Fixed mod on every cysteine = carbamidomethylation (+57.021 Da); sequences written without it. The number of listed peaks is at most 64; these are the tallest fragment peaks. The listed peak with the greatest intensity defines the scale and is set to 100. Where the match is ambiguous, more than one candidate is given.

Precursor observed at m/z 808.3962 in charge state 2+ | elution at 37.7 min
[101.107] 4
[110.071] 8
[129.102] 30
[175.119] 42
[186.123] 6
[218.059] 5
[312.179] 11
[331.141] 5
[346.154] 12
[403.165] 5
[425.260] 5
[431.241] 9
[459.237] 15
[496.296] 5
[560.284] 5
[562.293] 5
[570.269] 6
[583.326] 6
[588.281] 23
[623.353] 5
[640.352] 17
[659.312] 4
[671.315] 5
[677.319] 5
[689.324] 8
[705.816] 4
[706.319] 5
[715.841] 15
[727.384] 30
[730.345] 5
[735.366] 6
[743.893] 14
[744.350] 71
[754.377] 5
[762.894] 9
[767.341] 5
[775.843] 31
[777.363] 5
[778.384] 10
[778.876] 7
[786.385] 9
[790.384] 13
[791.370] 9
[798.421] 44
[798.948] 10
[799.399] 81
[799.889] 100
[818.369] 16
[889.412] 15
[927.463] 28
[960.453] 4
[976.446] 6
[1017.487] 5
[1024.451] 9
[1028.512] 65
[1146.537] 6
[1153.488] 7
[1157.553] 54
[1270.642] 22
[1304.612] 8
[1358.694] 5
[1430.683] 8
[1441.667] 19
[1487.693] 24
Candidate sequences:
1) KGCLETEASGSALHR (99%)
PTMs: only the fixed ones
Precursor mass error: -0.3 ppm
Intensity explained: 78%
Bond coverage: 14 of 14
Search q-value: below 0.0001
Neutral mass: 1614.778 Da
Peak labels: a1 (101.107), imm. H (110.071), y1 (175.119), b2 (186.123), internal GC (218.059), y2 (312.179), internal GCL (331.141), b3 (346.154), internal CLE (403.165), y3 (425.260), a4 (431.241), b4 (459.237), y4 (496.296), a5 (560.284), b5-H2O (570.269), y5 (583.326), b5 (588.281), y6 (640.352), b6-H2O (671.315), b6 (689.324), y13++ (715.841), y7 (727.384), y14++ (744.350), y8 (798.421), p-H2O++ (799.399), p-NH3++ (799.889), b7 (818.369), b8 (889.412), y9 (927.463), b9 (976.446), y10 (1028.512), y11 (1157.553), y12 (1270.642), b13 (1304.612), y13 (1430.683), b14 (1441.667), y14 (1487.693)

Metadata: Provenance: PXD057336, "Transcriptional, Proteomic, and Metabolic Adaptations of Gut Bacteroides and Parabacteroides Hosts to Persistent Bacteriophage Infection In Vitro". Digestion was done with trypsin. Spectra were recorded on Orbitrap Exploris 480 using HCD fragmentation.